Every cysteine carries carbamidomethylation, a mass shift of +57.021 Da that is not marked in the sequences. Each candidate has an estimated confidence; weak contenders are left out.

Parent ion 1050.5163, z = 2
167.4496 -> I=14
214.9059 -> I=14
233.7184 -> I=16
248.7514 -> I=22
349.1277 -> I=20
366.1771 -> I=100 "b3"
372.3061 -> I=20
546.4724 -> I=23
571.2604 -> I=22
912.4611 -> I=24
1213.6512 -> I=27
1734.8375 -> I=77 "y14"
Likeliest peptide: DLHPFLTYMAFFNENLK (60%) or something unlisted (40%)
Observed mass: 2099.018 Da

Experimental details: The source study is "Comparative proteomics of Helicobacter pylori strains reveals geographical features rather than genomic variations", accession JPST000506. Protein digestion was performed with trypsin.